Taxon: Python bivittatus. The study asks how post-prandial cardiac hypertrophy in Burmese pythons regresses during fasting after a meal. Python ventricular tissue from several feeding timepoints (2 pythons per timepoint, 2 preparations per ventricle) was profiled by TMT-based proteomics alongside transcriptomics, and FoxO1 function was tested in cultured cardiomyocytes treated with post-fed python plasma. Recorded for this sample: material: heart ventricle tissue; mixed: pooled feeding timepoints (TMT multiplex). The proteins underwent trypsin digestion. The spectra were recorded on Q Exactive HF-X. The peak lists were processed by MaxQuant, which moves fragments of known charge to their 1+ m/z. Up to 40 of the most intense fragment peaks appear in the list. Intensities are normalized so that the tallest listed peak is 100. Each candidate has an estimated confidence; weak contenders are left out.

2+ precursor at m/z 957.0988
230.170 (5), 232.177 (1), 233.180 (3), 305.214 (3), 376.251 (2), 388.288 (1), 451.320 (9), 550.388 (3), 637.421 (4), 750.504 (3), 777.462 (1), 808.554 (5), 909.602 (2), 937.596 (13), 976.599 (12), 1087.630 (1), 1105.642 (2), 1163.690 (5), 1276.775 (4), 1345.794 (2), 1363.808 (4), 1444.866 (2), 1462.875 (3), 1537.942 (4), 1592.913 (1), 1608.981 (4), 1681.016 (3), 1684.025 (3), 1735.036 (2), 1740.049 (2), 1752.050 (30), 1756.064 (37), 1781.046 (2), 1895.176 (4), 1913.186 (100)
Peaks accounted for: 451.320 [y1 +K[+304.2071]], 550.388 [y2 +V], 637.421 [y3 +S], 750.504 [y4 +L], 976.599 [y6 +PE], 1105.642 [y7 +E], 1537.942 [y8 +K[+304.2071]], 376.251 [b1 +[+304.2071]-A], 808.554 [b2 +K[+304.2071]], 937.596 [b3 +E], 1163.690 [b5 +PE], 1276.775 [b6 +L], 1363.808 [b7 +S], 1462.875 [b8 +V], 1087.630 [y7-H2O], 1345.794 [b7-H2O], 1444.866 [b8-H2O], 909.602 [a3], 1913.186 [parent], 305.214 [cleaved tag]
Leading candidate: [+304.2071]-AK[+304.2071]EPELSVK[+304.2071]
Posterior probability: 99%
PTMs: a TMTpro tag on the N-terminus, a TMTpro tag on K2 and a TMTpro tag on K9; Precursor mass error: +0.8 ppm; Explained intensity: 65%; Bond coverage: 7 of 8; Protein's organism: Python bivittatus; Measured neutral mass: 1912.183 Da; Order not shown by the fragments: P4-E5